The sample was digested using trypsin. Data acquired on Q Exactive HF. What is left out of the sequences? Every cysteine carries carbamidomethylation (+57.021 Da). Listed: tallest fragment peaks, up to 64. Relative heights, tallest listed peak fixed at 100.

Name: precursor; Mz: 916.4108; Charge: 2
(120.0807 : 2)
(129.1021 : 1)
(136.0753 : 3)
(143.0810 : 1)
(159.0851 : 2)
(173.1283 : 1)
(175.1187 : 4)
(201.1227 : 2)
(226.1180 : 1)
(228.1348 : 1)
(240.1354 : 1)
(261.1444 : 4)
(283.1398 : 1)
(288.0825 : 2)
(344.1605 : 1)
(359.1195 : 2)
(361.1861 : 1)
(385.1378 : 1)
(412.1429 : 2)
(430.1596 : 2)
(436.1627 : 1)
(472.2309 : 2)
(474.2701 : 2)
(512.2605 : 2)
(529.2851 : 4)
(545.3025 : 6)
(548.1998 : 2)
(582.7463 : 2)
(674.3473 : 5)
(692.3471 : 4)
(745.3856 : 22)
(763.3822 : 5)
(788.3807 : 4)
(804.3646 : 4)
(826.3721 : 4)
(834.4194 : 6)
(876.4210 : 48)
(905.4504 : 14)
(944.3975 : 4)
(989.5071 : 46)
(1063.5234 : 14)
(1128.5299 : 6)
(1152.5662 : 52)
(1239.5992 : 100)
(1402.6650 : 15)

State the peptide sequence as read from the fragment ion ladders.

Precursor m/z = 916.4108, charge = 2+, neutral mass = 1830.807 Da.

y series, read from the C-terminus, starting from water plus a proton (19.018):
y1 175.1187: +156.1009 = R
y? 361.1861: +186.0674 = tentatively W, or A + D, or E + G, order unknown
y? 474.2701: +113.0840 = L/I
y? 545.3025: +71.0324 = A
y? 674.3473: +129.0448 = E
y? 745.3856: +71.0383 = A
y? 876.4210: +131.0354 = M
y? 989.5071: +113.0861 = L/I
y? 1152.5662: +163.0591 = Y
y? 1239.5992: +87.0330 = S
y? 1402.6650: +163.0658 = Y
Step from the last y ion to MH+: 429.15 = residues not identified by this step

b series | from N-terminus | start H+ (1.007):
b2 143.0810: +142.0737 = possibly A + A
b? 430.1596: +287.0786 = residues not identified by this step

Result: [142.0737 Da][287.0786 Da]YSYLMAEAL[186.0674 Da]R, incomplete where a mass is shown. Leu and Ile weigh the same, so both are written L.

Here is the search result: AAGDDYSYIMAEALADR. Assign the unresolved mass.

AA weighs 142.074, for the gap of 142.0737.
GDD weighs 287.075, for the gap of 287.0786.
AD weighs 186.064, for the gap of 186.0674.
The whole peptide comes to 1830.809 Da, against 1830.807 measured.

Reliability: 0.99
Assignments:
m/z 1239.5992: y11
m/z 1152.5662: y10
m/z 876.4210: y8
m/z 989.5071: y9
m/z 745.3856: y7
m/z 1402.6650: y12
m/z 545.3025: y5
m/z 674.3473: y6
m/z 175.1187: y1
m/z 136.0753: Y immonium
m/z 474.2701: y4
m/z 412.1429: b5-18
m/z 430.1596: b5
m/z 359.1195: int AGDD
m/z 288.0825: int GDD
m/z 344.1605: y3-17
m/z 361.1861: y3
m/z 143.0810: b2